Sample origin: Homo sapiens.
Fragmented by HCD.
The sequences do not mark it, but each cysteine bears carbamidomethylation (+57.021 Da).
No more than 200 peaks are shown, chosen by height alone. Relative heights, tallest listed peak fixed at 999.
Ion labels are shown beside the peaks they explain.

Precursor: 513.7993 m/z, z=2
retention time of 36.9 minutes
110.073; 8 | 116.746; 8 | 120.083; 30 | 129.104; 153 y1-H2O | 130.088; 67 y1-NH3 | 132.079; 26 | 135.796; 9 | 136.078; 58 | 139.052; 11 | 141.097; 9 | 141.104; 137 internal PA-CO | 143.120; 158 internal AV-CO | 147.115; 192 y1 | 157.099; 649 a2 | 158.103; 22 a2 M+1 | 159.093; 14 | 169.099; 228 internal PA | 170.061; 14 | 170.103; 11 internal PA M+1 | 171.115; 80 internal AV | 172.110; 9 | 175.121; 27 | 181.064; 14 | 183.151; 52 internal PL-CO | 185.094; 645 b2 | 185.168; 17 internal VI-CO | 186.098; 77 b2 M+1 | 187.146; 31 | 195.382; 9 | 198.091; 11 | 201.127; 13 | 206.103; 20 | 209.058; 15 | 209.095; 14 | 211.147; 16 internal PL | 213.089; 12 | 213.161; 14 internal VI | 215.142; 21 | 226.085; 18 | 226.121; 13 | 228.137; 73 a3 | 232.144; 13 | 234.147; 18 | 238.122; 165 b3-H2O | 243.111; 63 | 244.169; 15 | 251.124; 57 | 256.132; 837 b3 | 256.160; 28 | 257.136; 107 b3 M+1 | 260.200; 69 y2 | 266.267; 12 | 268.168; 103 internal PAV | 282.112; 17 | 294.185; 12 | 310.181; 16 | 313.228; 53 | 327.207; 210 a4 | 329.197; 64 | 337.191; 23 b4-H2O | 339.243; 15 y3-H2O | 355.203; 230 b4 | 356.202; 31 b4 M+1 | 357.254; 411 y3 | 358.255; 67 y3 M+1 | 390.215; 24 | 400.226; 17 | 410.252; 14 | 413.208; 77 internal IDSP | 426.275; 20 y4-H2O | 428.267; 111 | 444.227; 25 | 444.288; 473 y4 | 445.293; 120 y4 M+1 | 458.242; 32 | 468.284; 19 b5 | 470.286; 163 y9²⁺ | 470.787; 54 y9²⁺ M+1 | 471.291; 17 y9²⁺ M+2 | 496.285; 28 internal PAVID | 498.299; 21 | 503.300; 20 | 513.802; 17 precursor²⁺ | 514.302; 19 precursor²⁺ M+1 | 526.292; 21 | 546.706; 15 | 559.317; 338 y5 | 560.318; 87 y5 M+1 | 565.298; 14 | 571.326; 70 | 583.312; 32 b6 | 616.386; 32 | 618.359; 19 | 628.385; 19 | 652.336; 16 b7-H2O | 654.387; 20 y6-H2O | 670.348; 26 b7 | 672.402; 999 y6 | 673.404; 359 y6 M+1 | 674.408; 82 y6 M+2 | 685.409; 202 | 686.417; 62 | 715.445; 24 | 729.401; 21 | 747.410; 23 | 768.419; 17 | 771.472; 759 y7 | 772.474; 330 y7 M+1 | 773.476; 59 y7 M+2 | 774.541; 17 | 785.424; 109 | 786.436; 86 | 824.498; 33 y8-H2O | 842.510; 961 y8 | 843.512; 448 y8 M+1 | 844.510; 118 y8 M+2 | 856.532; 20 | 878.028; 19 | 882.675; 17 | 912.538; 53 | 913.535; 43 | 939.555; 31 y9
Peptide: SPAVIDSPLK
Confidence: 99%
Mods: none | Theoretical neutral mass: 1025.5757 Da | Mass error: +8.1 ppm | Intensity explained: 84% | Cleavages seen: 9 of 9 | Precursor neutral mass: 1025.584 Da | Order not fixed by the main ion series: none